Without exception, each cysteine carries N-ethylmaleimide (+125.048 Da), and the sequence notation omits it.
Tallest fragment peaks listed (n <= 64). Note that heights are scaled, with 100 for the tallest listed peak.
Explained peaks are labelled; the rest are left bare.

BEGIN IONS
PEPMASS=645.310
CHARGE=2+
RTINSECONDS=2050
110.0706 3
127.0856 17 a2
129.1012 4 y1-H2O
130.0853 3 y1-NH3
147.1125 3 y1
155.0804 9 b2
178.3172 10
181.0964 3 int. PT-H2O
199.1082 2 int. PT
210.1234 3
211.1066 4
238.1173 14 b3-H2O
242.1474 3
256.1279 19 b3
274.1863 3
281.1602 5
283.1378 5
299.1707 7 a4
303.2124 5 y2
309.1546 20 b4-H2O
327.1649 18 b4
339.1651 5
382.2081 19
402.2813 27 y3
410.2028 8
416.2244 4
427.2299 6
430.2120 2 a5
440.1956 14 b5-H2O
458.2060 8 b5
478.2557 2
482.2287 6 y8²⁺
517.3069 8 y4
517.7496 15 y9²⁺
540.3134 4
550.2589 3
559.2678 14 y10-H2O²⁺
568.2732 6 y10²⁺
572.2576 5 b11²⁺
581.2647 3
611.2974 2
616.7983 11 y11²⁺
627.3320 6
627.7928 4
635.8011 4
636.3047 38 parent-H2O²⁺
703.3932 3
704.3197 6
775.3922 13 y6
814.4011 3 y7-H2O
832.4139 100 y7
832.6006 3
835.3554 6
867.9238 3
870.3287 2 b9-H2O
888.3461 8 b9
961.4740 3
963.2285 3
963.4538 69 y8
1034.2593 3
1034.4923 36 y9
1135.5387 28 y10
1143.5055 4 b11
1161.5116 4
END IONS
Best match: GPTAMGEEDVRK
Est. probability: 0.99
Competing matches: nothing close
Formula: C52H88N16O20S; Calculated monoisotopic mass: 1288.6082 Da; Cleavages seen: 10 of 11; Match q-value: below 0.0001; Residues whose order the peaks leave open: none

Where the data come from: Species in the dataset: Yarrowia lipolytica and Rhodotorula toruloides. Conditions of this sample: strain: IFO0880; material: cells; method: label-free data-dependent acquisition, Orbitrap Fusion Lumos. Peptides were produced with trypsin as the protease. Spectra were acquired by HCD fragmentation.